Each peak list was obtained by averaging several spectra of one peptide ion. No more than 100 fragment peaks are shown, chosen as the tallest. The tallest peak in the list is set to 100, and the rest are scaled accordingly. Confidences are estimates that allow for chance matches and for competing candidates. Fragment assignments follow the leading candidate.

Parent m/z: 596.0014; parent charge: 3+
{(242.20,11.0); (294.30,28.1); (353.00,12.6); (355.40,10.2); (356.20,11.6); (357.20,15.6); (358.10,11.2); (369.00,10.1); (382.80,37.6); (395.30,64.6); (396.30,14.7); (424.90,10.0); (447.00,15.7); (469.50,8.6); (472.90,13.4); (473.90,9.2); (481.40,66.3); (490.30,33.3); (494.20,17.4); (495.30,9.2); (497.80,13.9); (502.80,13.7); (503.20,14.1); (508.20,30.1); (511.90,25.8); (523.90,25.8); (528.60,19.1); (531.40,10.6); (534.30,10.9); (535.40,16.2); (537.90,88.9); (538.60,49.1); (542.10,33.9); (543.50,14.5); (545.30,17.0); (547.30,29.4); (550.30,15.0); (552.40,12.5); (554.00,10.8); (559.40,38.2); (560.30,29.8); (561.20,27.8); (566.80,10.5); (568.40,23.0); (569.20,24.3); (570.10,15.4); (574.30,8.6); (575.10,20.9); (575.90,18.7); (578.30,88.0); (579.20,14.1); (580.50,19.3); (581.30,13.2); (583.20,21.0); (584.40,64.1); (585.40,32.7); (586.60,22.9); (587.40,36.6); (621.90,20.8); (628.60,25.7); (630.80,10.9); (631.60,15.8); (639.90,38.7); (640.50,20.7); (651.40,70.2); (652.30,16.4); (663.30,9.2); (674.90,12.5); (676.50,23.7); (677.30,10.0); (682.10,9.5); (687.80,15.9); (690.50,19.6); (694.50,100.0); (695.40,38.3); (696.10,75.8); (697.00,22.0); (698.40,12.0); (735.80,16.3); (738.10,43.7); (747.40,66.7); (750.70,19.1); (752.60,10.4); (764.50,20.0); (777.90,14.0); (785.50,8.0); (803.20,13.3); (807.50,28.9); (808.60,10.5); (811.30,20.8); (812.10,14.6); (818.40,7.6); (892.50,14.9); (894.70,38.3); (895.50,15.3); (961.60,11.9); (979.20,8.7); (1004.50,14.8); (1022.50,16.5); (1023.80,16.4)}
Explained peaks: y2 (294.30); b7(2+) (382.80); y3 (395.30); y3+i (396.30); b8(2+) (447.00); b9(2+) (490.30); y4 (508.20); y8(2+) (511.90); y9(2+) (568.40); b11(2+) (639.90); b6 (651.40); b6+i (652.30); y5 (694.50); y5+i (695.40); b13(2+) (747.40); b7 (764.50); y6 (807.50); y6+i (808.60); b8 (892.50); y7 (894.70); y8 (1022.50)
Match: HDATLIIQSLWLTFK 0.99
Chemical formula: C85H132N20O22 | Monoisotopic mass: 1784.9825 Da | Explained intensity: 31% | Order not fixed by the main ion series: H1-I6, F14-K15

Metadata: Sample organism: Schizosaccharomyces pombe. The data were collected using CID fragmentation. Low-resolution MS/MS; allow 0.5 m/z on fragment masses.